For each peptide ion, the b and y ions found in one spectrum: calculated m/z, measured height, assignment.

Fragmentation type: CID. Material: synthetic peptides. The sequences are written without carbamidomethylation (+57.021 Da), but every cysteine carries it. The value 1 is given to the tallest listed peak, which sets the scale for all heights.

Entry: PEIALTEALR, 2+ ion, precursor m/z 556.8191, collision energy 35
<175.119, 0.03> (y1+)
<227.103, 0.62> (b2+)
<288.203, 0.05> (y2+)
<295.169, 0.01> (y5++)
<340.187, 0.37> (b3+)
<351.711, 0.01> (y6++)
<359.240, 0.12> (y3+)
<411.224, 0.27> (b4+)
<443.771, 0.02> (y8++)
<488.283, 0.22> (y4+)
<508.293, 0.01> (y9++)
<524.308, 0.29> (b5+)
<589.330, 0.77> (y5+)
<625.356, 0.08> (b6+)
<702.414, 0.62> (y6+)
<754.398, 0.04> (b7+)
<773.452, 0.94> (y7+)
<825.435, 0.05> (b8+)
<886.536, 1.00> (y8+)
<938.519, 0.04> (b9+)
<1015.578, 0.10> (y9+)

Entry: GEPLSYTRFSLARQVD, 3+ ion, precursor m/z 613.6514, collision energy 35
<187.071, 0.03> (b2+)
<233.113, 0.02> (y2+)
<259.140, 0.01> (y4++)
<284.124, 0.01> (b3+)
<351.201, 0.01> (y6++)
<361.172, 0.01> (y3+)
<397.208, 0.03> (b4+)
<452.730, 0.07> (b8++)
<468.251, 0.02> (y8++)
<484.240, 0.05> (b5+)
<517.273, 0.06> (y4+)
<526.264, 0.08> (b9++)
<569.780, 0.39> (b10++)
<588.310, 0.14> (y5+)
<596.825, 0.13> (y10++)
<626.322, 0.10> (b11++)
<647.304, 0.03> (b6+)
<661.841, 0.05> (b12++)
<678.357, 0.14> (y11++)
<701.394, 0.08> (y6+)
<721.873, 0.27> (y12++)
<739.891, 0.04> (b13++)
<748.351, 0.02> (b7+)
<778.415, 0.08> (y13++)
<788.426, 0.09> (y7+)
<803.920, 0.23> (b14++)
<826.941, 1.00> (y14++)
<853.455, 0.43> (b15++)
<891.463, 0.01> (y15++)
<904.452, 0.01> (b8+)
<935.495, 0.03> (y8+)
<1051.521, 0.01> (b9+)
<1091.596, 0.01> (y9+)
<1138.553, 0.01> (b10+)
<1251.637, 0.01> (b11+)

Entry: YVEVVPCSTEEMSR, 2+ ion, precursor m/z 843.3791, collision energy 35
<262.151, 0.01> (y2+)
<263.139, 0.02> (b2+)
<392.182, 0.06> (b3+)
<393.191, 0.01> (y3+)
<491.250, 0.18> (b4+)
<500.197, 0.01> (y8++)
<522.234, 0.01> (y4+)
<548.724, 0.04> (y9++)
<590.318, 0.23> (b5+)
<598.258, 0.01> (y10++)
<647.792, 0.01> (y11++)
<651.277, 0.01> (y5+)
<687.371, 0.02> (b6+)
<712.313, 0.04> (y12++)
<752.324, 0.01> (y6+)
<839.356, 0.01> (y7+)
<934.434, 0.01> (b8+)
<999.387, 0.01> (y8+)
<1035.482, 0.01> (b9+)
<1096.440, 1.00> (y9+)
<1164.524, 0.01> (b10+)
<1195.508, 0.12> (y10+)
<1293.567, 0.01> (b11+)
<1294.577, 0.03> (y11+)
<1423.619, 0.01> (y12+)
<1424.607, 0.01> (b12+)
<1511.639, 0.01> (b13+)

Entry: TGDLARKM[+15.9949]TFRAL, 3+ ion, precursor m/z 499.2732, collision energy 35
<159.076, 0.06> (b2+)
<203.139, 0.01> (y2+)
<274.103, 0.22> (b3+)
<304.182, 0.01> (y5++)
<307.666, 0.01> (b6++)
<359.240, 0.04> (y3+)
<371.714, 0.02> (b7++)
<377.699, 0.02> (y6++)
<387.187, 0.05> (b4+)
<441.747, 0.05> (y7++)
<445.232, 0.06> (b8++)
<458.225, 0.02> (b5+)
<495.755, 0.01> (b9++)
<506.309, 0.03> (y4+)
<519.797, 0.10> (y8++)
<555.316, 0.49> (y9++)
<569.290, 0.01> (b10++)
<607.356, 0.09> (y5+)
<611.858, 0.45> (y10++)
<614.326, 0.03> (b6+)
<647.340, 0.01> (b11++)
<669.372, 1.00> (y11++)
<682.859, 0.02> (b12++)
<697.882, 0.51> (y12++)
<742.421, 0.06> (b7+)
<754.392, 0.03> (y6+)
<882.487, 0.01> (y7+)
<990.504, 0.01> (b9+)

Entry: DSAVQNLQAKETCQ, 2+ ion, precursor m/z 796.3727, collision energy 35
<274.103, 0.09> (b3+)
<307.107, 0.36> (y2+)
<373.172, 0.21> (b4+)
<408.155, 0.19> (y3+)
<501.230, 0.16> (b5+)
<537.197, 0.17> (y4+)
<592.799, 0.06> (b11++)
<610.290, 0.27> (y10++)
<615.273, 0.10> (b6+)
<643.323, 0.09> (b12++)
<659.825, 0.31> (y11++)
<665.292, 0.99> (y5+)
<695.343, 0.18> (y12++)
<723.338, 0.50> (b13++)
<728.357, 0.67> (b7+)
<736.329, 1.00> (y6+)
<738.859, 0.06> (y13++)
<856.416, 0.33> (b8+)
<864.388, 0.98> (y7+)
<927.453, 0.58> (b9+)
<977.472, 0.37> (y8+)
<1055.548, 0.27> (b10+)
<1091.515, 0.62> (y9+)
<1184.591, 0.57> (b11+)
<1219.574, 0.52> (y10+)
<1285.638, 0.92> (b12+)
<1318.642, 0.04> (y11+)
<1389.679, 0.01> (y12+)
<1445.669, 0.45> (b13+)

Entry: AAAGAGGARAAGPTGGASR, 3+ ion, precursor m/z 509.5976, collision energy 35
<143.081, 0.01> (b2+)
<167.098, 0.01> (y3++)
<175.119, 0.01> (y1+)
<214.119, 0.04> (b3+)
<262.151, 0.01> (y2+)
<271.140, 0.08> (b4+)
<274.643, 0.01> (y6++)
<323.169, 0.22> (y7++)
<333.188, 0.01> (y3+)
<342.177, 0.35> (b5+)
<342.183, 0.35> (b9++)
<351.680, 0.16> (y8++)
<377.701, 0.09> (b10++)
<387.199, 0.02> (y9++)
<390.210, 0.04> (y4+)
<399.199, 0.13> (b6+)
<413.220, 0.29> (b11++)
<422.717, 0.03> (y10++)
<441.731, 0.17> (b12++)
<447.231, 0.09> (y5+)
<456.220, 0.27> (b7+)
<490.257, 0.02> (b13++)
<500.768, 0.07> (y11++)
<527.257, 0.03> (b8+)
<536.286, 0.09> (y12++)
<540.781, 0.08> (b14++)
<548.279, 0.03> (y6+)
<564.797, 0.26> (y13++)
<569.292, 0.02> (b15++)
<593.308, 1.00> (y14++)
<597.802, 0.01> (b16++)
<628.826, 0.32> (y15++)
<633.321, 0.01> (b17++)
<645.331, 0.10> (y7+)
<657.337, 0.79> (y16++)
<676.837, 0.01> (b18++)
<692.856, 0.82> (y17++)
<702.353, 0.19> (y8+)
<728.374, 0.02> (y18++)
<754.395, 0.03> (b10+)
<773.390, 0.01> (y9+)
<825.433, 0.11> (b11+)
<844.427, 0.01> (y10+)
<882.454, 0.09> (b12+)

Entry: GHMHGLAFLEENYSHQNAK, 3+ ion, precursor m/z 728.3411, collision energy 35
<218.150, 0.01> (y2+)
<232.097, 0.01> (b4++)
<299.159, 0.16> (y5++)
<317.150, 0.01> (b6++)
<326.128, 0.15> (b3+)
<332.193, 0.05> (y3+)
<342.675, 0.02> (y6++)
<424.206, 0.04> (y7++)
<426.203, 0.09> (b8++)
<460.251, 0.08> (y4+)
<463.187, 0.08> (b4+)
<481.228, 0.07> (y8++)
<482.745, 0.14> (b9++)
<520.208, 0.02> (b5+)
<545.749, 0.07> (y9++)
<547.266, 0.14> (b10++)
<597.310, 0.18> (y5+)
<610.271, 0.05> (y10++)
<611.787, 0.09> (b11++)
<633.293, 0.08> (b6+)
<666.813, 0.10> (y11++)
<668.809, 0.13> (b12++)
<684.342, 0.23> (y6+)
<704.330, 0.08> (b7+)
<740.347, 0.03> (y12++)
<750.340, 0.08> (b13++)
<775.865, 0.07> (y13++)
<793.856, 0.03> (b14++)
<832.407, 0.08> (y14++)
<847.406, 0.09> (y7+)
<851.398, 0.13> (b8+)
<860.918, 0.28> (y15++)
<926.415, 0.10> (b16++)
<929.448, 1.00> (y16++)
<961.449, 0.12> (y8+)
<964.482, 0.08> (b9+)
<994.968, 0.71> (y17++)
<1018.955, 0.08> (b18++)
<1090.491, 0.06> (y9+)
<1093.525, 0.06> (b10+)
<1219.534, 0.04> (y10+)
<1222.567, 0.02> (b11+)
<1332.618, 0.02> (y11+)
<1336.610, 0.01> (b12+)
<1479.686, 0.01> (y12+)
<1550.723, 0.01> (y13+)
<1586.706, 0.01> (b14+)
<1723.765, 0.01> (b15+)

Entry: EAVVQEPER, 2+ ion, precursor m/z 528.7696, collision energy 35
<175.119, 0.06> (y1+)
<201.087, 0.09> (b2+)
<300.155, 0.16> (b3+)
<304.162, 0.02> (y2+)
<329.661, 0.04> (y5++)
<379.196, 0.26> (y6++)
<399.224, 0.12> (b4+)
<401.214, 1.00> (y3+)
<428.730, 0.15> (y7++)
<464.248, 0.01> (y8++)
<530.257, 0.01> (y4+)
<656.325, 0.07> (b6+)
<658.315, 0.95> (y5+)
<753.378, 0.01> (b7+)
<757.384, 0.55> (y6+)
<856.452, 0.13> (y7+)
<882.420, 0.01> (b8+)
<927.489, 0.01> (y8+)

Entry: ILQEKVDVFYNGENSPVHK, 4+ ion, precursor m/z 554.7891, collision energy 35
<192.124, 0.01> (y3++)
<227.175, 0.37> (b2+)
<227.794, 0.06> (y6+++)
<240.650, 0.03> (y4++)
<284.166, 0.05> (y5++)
<284.172, 0.05> (y2+)
<306.689, 0.01> (b5++)
<341.188, 0.06> (y6++)
<355.234, 0.08> (b3+)
<356.224, 0.09> (b6++)
<382.184, 0.04> (y10+++)
<383.240, 0.02> (y3+)
<405.709, 0.01> (y7++)
<413.737, 0.10> (b7++)
<431.207, 0.16> (y11+++)
<434.220, 0.10> (y8++)
<463.271, 0.05> (b8++)
<464.230, 0.12> (y12+++)
<480.293, 0.15> (y4+)
<484.277, 0.10> (b4+)
<491.241, 0.27> (y9++)
<567.325, 0.06> (y5+)
<572.773, 0.33> (y10++)
<578.293, 0.04> (y15+++)
<612.372, 0.06> (b5+)
<618.337, 0.06> (b10++)
<646.307, 0.64> (y11++)
<675.359, 0.05> (b11++)
<681.368, 0.14> (y6+)
<690.681, 0.06> (b18+++)
<695.841, 0.17> (y12++)
<701.688, 1.00> (y18+++)
<703.869, 0.09> (b12++)
<711.440, 0.08> (b6+)
<753.355, 0.24> (y13++)
<768.391, 0.03> (b13++)
<802.889, 0.01> (y14++)
<810.410, 0.02> (y7+)
<825.412, 0.01> (b14++)
<826.467, 0.08> (b7+)
<867.432, 0.09> (y8+)
<917.455, 0.01> (b16++)
<925.535, 0.10> (b8+)
<931.458, 0.01> (y16++)
<966.989, 0.01> (b17++)
<981.475, 0.03> (y9+)
<995.487, 0.01> (y17++)
<1035.518, 0.01> (b18++)
<1052.029, 0.01> (y18++)
<1072.604, 0.03> (b9+)
<1144.538, 0.01> (y10+)
<1235.667, 0.01> (b10+)
<1390.675, 0.01> (y12+)
<1406.731, 0.01> (b12+)

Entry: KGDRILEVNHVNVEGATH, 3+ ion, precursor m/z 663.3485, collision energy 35
<193.095, 0.01> (y4++)
<229.130, 0.01> (b4++)
<257.124, 0.08> (y2+)
<301.151, 0.03> (b3+)
<307.151, 0.01> (y6++)
<328.162, 0.01> (y3+)
<342.214, 0.01> (b6++)
<364.172, 0.01> (y7++)
<385.183, 0.13> (y4+)
<406.735, 0.01> (b7++)
<456.269, 0.04> (b8++)
<457.252, 0.02> (b4+)
<482.236, 0.18> (y9++)
<513.291, 0.08> (b9++)
<514.226, 0.12> (y5+)
<539.257, 0.06> (y10++)
<570.336, 0.03> (b5+)
<581.820, 0.52> (b10++)
<588.791, 0.15> (y11++)
<613.294, 0.15> (y6+)
<631.354, 0.71> (b11++)
<653.313, 0.08> (y12++)
<683.420, 0.04> (b6+)
<688.376, 0.28> (b12++)
<727.337, 0.80> (y7+)
<737.910, 0.27> (b13++)
<766.397, 0.03> (y14++)
<802.431, 0.36> (b14++)
<812.462, 0.25> (b7+)
<826.405, 0.35> (y8+)
<830.942, 0.09> (b15++)
<844.447, 0.09> (y15++)
<866.460, 0.52> (b16++)
<901.961, 0.01> (y16++)
<911.531, 0.13> (b8+)
<916.984, 1.00> (b17++)
<930.472, 0.09> (y17++)
<963.464, 0.06> (y9+)
<1025.574, 0.18> (b9+)
<1077.507, 0.03> (y10+)
<1162.633, 0.03> (b10+)
<1176.576, 0.01> (y11+)
<1261.701, 0.02> (b11+)
<1305.618, 0.01> (y12+)
<1375.744, 0.01> (b12+)
<1687.887, 0.01> (y15+)

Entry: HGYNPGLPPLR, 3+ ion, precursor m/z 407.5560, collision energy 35
<175.119, 0.01> (y1+)
<193.132, 0.01> (y3++)
<195.088, 0.01> (b2+)
<236.601, 0.01> (b4++)
<241.658, 0.41> (y4++)
<285.127, 0.02> (b5++)
<288.203, 0.01> (y2+)
<298.200, 0.03> (y5++)
<313.638, 0.23> (b6++)
<370.180, 1.00> (b7++)
<375.237, 0.04> (y7++)
<385.256, 0.05> (y3+)
<418.706, 0.01> (b8++)
<467.233, 0.01> (b9++)
<472.194, 0.03> (b4+)
<482.309, 0.95> (y4+)
<523.775, 0.01> (b10++)
<542.301, 0.01> (y10++)
<569.247, 0.01> (b5+)
<595.393, 0.05> (y5+)
<626.268, 0.39> (b6+)
<652.414, 0.01> (y6+)
<739.352, 0.14> (b7+)